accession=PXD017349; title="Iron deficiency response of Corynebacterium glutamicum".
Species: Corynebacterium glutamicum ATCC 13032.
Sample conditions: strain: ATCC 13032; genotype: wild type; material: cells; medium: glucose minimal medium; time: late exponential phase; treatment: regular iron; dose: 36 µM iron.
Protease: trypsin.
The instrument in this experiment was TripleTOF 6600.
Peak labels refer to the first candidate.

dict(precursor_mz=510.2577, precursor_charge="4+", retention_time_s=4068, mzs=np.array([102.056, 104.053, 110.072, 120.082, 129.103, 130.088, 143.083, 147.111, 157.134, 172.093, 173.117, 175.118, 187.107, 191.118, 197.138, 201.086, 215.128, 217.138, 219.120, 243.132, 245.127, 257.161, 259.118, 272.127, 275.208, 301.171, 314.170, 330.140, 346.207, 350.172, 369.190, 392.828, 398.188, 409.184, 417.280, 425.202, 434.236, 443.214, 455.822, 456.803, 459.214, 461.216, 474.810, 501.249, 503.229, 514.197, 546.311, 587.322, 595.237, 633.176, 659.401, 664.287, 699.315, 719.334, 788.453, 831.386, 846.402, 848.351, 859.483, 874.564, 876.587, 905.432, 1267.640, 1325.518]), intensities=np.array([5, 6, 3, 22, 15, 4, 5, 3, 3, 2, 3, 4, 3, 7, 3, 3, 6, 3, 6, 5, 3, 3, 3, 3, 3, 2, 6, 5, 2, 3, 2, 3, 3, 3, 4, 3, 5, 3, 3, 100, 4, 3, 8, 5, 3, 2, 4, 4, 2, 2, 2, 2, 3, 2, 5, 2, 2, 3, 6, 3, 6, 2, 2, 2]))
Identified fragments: {"104.05": "immonium M", "120.08": "immonium F", "129.10": "y1-H2O", "130.09": "y1-NH3", "147.11": "y1", "191.12": "a2", "275.21": "y2", "314.17": "internal-IAE", "417.28": "y4", "443.21": "internal-AEIE", "501.25": "b5-H2O", "546.31": "y5", "587.32": "y11-NH3++", "659.40": "y6", "719.33": "b7", "788.45": "y7", "859.48": "y8"}
Top candidate: AFGKDAEESMIAEIEAAKK - 90%
Modifications: none
Elemental formula: C88H144N22O31S
Theoretical neutral mass: 2037.0089 Da
Mass error: -3.5 ppm
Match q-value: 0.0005
Observed mass: 2037.002 Da